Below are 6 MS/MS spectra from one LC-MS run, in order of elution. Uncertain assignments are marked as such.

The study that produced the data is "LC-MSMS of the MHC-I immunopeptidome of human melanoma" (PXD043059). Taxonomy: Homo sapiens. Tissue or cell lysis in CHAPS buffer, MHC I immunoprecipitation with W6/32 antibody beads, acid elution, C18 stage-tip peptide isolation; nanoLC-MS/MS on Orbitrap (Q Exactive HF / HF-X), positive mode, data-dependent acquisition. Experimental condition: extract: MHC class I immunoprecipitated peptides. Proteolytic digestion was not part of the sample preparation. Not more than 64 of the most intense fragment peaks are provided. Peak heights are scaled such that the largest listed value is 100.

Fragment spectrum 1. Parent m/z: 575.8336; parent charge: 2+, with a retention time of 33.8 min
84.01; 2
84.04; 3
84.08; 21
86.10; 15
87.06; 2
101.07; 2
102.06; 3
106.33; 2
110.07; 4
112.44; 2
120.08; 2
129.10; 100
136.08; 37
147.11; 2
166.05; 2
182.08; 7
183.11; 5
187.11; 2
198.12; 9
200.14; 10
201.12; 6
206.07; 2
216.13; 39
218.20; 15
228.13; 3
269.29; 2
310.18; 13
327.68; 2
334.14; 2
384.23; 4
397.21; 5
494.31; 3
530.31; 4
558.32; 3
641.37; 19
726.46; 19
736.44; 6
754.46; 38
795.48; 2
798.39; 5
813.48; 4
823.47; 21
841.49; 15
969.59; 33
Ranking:
1. NLREKISKY: almost certain, 99%
Precursor mass error: +1.8 ppm
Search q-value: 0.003
From protein: MIT domain-containing protein 1 (MITD1, Q8WV92)
Taxon: Homo sapiens
Ions assigned:
84.01; 2 [unassigned]
84.04; 3 [imm(E-H2O)]
84.08; 21 [imm(K-NH3)]
86.10; 15 [imm(L/I)]
87.06; 2 [a1]
101.07; 2 [unassigned]
102.06; 3 [imm(E)]
106.33; 2 [unassigned]
110.07; 4 [unassigned]
112.44; 2 [unassigned]
120.08; 2 [unassigned]
129.10; 100 [unassigned]
136.08; 37 [imm(Y)]
147.11; 2 [unassigned]
166.05; 2 [unassigned]
182.08; 7 [y1]
183.11; 5 [internal IS-H2O]
187.11; 2 [unassigned]
198.12; 9 [internal SK-H2O]
200.14; 10 [a2]
201.12; 6 [internal IS]
206.07; 2 [unassigned]
216.13; 39 [internal SK]
218.20; 15 [unassigned]
228.13; 3 [b2]
269.29; 2 [unassigned]
310.18; 13 [y2]
327.68; 2 [unassigned]
334.14; 2 [unassigned]
384.23; 4 [b3]
397.21; 5 [y3]
494.31; 3 [unassigned]
530.31; 4 [unassigned]
558.32; 3 [unassigned]
641.37; 19 [b5]
726.46; 19 [a6]
736.44; 6 [b6-H2O]
754.46; 38 [b6]
795.48; 2 [unassigned]
798.39; 5 [unassigned]
813.48; 4 [unassigned]
823.47; 21 [b7-H2O]
841.49; 15 [b7]
969.59; 33 [b8]

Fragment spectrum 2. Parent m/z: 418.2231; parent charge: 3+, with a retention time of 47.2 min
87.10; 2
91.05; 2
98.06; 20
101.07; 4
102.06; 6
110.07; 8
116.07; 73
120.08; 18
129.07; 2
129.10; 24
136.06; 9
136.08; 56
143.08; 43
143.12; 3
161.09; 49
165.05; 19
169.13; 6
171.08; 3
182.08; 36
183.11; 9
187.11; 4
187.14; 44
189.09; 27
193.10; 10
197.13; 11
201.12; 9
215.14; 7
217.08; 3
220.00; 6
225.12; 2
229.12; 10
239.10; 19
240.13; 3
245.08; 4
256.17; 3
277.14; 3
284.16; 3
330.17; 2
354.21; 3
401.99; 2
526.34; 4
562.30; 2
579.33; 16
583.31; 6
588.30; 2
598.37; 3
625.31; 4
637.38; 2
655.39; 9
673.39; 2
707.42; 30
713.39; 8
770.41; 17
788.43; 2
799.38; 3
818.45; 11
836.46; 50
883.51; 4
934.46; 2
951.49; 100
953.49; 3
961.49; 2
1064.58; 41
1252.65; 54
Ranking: none found

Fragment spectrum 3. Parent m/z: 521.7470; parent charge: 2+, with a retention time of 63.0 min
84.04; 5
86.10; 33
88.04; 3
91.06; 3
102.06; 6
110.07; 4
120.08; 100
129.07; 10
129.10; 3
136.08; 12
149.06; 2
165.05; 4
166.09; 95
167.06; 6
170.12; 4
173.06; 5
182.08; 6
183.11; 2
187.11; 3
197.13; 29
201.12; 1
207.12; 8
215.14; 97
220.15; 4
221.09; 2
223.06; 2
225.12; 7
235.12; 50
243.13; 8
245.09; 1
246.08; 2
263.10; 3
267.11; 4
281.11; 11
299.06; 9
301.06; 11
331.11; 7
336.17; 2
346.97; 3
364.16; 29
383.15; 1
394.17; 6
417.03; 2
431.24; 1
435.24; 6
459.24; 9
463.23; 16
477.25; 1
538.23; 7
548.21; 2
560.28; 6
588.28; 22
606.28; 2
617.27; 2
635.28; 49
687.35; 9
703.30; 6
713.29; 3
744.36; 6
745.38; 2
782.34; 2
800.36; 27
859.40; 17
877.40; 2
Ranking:
1. EIPHEVGDF: highly likely, 95%
Precursor mass error: +2.6 ppm
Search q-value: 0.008
From protein: Zinc transporter ZIP13 (SLC39A13, Q96H72)
Taxon: Homo sapiens
Ions assigned:
84.04; 5 [imm(E-H2O)]
86.10; 33 [imm(L/I)]
88.04; 3 [imm(D)]
91.06; 3 [unassigned]
102.06; 6 [a1]
110.07; 4 [imm(H)]
120.08; 100 [imm(F)]
129.07; 10 [unassigned]
129.10; 3 [unassigned]
136.08; 12 [unassigned]
149.06; 2 [unassigned]
165.05; 4 [unassigned]
166.09; 95 [y1]
167.06; 6 [unassigned]
170.12; 4 [unassigned]
173.06; 5 [internal GD]
182.08; 6 [unassigned]
183.11; 2 [unassigned]
187.11; 3 [unassigned]
197.13; 29 [unassigned]
201.12; 1 [unassigned]
207.12; 8 [internal PH-CO]
215.14; 97 [a2]
220.15; 4 [unassigned]
221.09; 2 [unassigned]
223.06; 2 [unassigned]
225.12; 7 [b2-H2O]
235.12; 50 [internal PH]
243.13; 8 [b2]
245.09; 1 [unassigned]
246.08; 2 [unassigned]
263.10; 3 [y2-H2O]
267.11; 4 [internal HE]
281.11; 11 [y2]
299.06; 9 [unassigned]
301.06; 11 [unassigned]
331.11; 7 [unassigned]
336.17; 2 [unassigned]
346.97; 3 [unassigned]
364.16; 29 [internal PHE]
383.15; 1 [unassigned]
394.17; 6 [unassigned]
417.03; 2 [unassigned]
431.24; 1 [unassigned]
435.24; 6 [unassigned]
459.24; 9 [b4-H2O]
463.23; 16 [internal PHEV]
477.25; 1 [b4]
538.23; 7 [unassigned]
548.21; 2 [unassigned]
560.28; 6 [unassigned]
588.28; 22 [b5-H2O]
606.28; 2 [b5]
617.27; 2 [unassigned]
635.28; 49 [internal PHEVGD]
687.35; 9 [b6-H2O]
703.30; 6 [y6]
713.29; 3 [unassigned]
744.36; 6 [b7-H2O]
745.38; 2 [unassigned]
782.34; 2 [y7-H2O]
800.36; 27 [y7]
859.40; 17 [b8-H2O]
877.40; 2 [b8]

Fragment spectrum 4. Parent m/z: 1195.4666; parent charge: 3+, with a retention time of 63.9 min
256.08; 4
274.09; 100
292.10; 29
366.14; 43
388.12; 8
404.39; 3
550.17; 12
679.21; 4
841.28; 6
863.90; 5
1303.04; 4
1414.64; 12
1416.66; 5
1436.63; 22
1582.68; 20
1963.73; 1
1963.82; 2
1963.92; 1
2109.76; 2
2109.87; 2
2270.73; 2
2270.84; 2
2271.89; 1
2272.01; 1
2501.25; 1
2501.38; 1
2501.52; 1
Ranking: unidentified

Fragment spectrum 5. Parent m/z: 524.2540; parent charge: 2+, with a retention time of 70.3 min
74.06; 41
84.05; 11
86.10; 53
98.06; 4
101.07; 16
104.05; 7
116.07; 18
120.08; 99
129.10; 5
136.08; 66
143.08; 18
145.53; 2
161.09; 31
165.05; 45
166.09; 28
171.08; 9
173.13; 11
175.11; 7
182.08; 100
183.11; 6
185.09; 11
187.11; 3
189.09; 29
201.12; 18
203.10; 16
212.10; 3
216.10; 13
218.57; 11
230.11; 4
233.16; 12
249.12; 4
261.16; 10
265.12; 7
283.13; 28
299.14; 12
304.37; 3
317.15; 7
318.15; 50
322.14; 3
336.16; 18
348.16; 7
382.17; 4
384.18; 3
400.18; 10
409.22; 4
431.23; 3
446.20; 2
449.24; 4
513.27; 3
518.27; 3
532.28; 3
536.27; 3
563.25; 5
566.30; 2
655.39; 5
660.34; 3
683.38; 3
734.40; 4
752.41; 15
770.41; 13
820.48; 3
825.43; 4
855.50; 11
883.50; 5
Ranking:
1. STFLSQTTY: almost certain, 98%
Precursor mass error: +1.3 ppm
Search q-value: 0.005
From protein: Diablo IAP-binding mitochondrial protein (DIABLO, Q9NR28)
Taxon: Homo sapiens
Ions assigned:
74.06; 41 [imm(T)]
84.05; 11 [imm(Q-NH3)]
86.10; 53 [imm(L/I)]
98.06; 4 [unassigned]
101.07; 16 [imm(Q)]
104.05; 7 [unassigned]
116.07; 18 [unassigned]
120.08; 99 [imm(F)]
129.10; 5 [unassigned]
136.08; 66 [imm(Y)]
143.08; 18 [unassigned]
145.53; 2 [unassigned]
161.09; 31 [a2]
165.05; 45 [unassigned]
166.09; 28 [unassigned]
171.08; 9 [b2-H2O]
173.13; 11 [internal LS-CO]
175.11; 7 [internal TT-CO]
182.08; 100 [y1]
183.11; 6 [internal LS-H2O]
185.09; 11 [internal TT-H2O]
187.11; 3 [unassigned]
189.09; 29 [b2]
201.12; 18 [internal LS]
203.10; 16 [internal TT]
212.10; 3 [internal QT-H2O]
216.10; 13 [internal SQ]
218.57; 11 [unassigned]
230.11; 4 [internal QT]
233.16; 12 [internal FL-CO]
249.12; 4 [internal TF]
261.16; 10 [internal FL]
265.12; 7 [y2-H2O]
283.13; 28 [y2]
299.14; 12 [internal SQT-H2O]
304.37; 3 [unassigned]
317.15; 7 [internal SQT]
318.15; 50 [b3-H2O]
322.14; 3 [unassigned]
336.16; 18 [b3]
348.16; 7 [unassigned]
382.17; 4 [unassigned]
384.18; 3 [y3]
400.18; 10 [unassigned]
409.22; 4 [unassigned]
431.23; 3 [b4-H2O]
446.20; 2 [unassigned]
449.24; 4 [b4]
513.27; 3 [unassigned]
518.27; 3 [b5-H2O]
532.28; 3 [unassigned]
536.27; 3 [b5]
563.25; 5 [unassigned]
566.30; 2 [unassigned]
655.39; 5 [unassigned]
660.34; 3 [unassigned]
683.38; 3 [unassigned]
734.40; 4 [unassigned]
752.41; 15 [unassigned]
770.41; 13 [unassigned]
820.48; 3 [unassigned]
825.43; 4 [unassigned]
855.50; 11 [unassigned]
883.50; 5 [unassigned]

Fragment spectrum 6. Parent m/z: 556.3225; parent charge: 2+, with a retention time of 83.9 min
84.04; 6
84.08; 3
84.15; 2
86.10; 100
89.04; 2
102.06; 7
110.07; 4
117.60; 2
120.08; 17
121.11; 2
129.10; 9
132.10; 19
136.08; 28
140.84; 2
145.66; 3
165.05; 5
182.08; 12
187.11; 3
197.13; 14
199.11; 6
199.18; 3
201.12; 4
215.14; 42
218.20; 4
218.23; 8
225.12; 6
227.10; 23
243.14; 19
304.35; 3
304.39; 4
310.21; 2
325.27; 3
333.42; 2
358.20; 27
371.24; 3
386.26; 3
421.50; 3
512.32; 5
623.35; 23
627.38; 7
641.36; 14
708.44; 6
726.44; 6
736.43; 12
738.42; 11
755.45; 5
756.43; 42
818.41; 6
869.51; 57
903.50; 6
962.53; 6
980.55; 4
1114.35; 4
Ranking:
1. ELIERIPEL: almost certain, 98%
Precursor mass error: +1.8 ppm
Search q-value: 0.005
From protein: Transferrin receptor protein 1 (TFRC, P02786)
Taxon: Homo sapiens
Ions assigned:
84.04; 6 [imm(E-H2O)]
84.08; 3 [unassigned]
84.15; 2 [unassigned]
86.10; 100 [imm(L/I)]
89.04; 2 [unassigned]
102.06; 7 [a1]
110.07; 4 [unassigned]
117.60; 2 [unassigned]
120.08; 17 [unassigned]
121.11; 2 [unassigned]
129.10; 9 [unassigned]
132.10; 19 [y1]
136.08; 28 [unassigned]
140.84; 2 [unassigned]
145.66; 3 [unassigned]
165.05; 5 [unassigned]
182.08; 12 [unassigned]
187.11; 3 [unassigned]
197.13; 14 [unassigned]
199.11; 6 [internal PE-CO]
199.18; 3 [unassigned]
201.12; 4 [unassigned]
215.14; 42 [a2]
218.20; 4 [unassigned]
218.23; 8 [unassigned]
225.12; 6 [b2-H2O]
227.10; 23 [internal PE]
243.14; 19 [b2]
304.35; 3 [unassigned]
304.39; 4 [unassigned]
310.21; 2 [unassigned]
325.27; 3 [unassigned]
333.42; 2 [unassigned]
358.20; 27 [y3]
371.24; 3 [unassigned]
386.26; 3 [unassigned]
421.50; 3 [unassigned]
512.32; 5 [internal LIER]
623.35; 23 [b5-H2O]
627.38; 7 [y5]
641.36; 14 [b5]
708.44; 6 [unassigned]
726.44; 6 [unassigned]
736.43; 12 [b6-H2O]
738.42; 11 [y6-H2O]
755.45; 5 [unassigned]
756.43; 42 [y6]
818.41; 6 [unassigned]
869.51; 57 [y7]
903.50; 6 [unassigned]
962.53; 6 [b8-H2O]
980.55; 4 [b8]
1114.35; 4 [unassigned]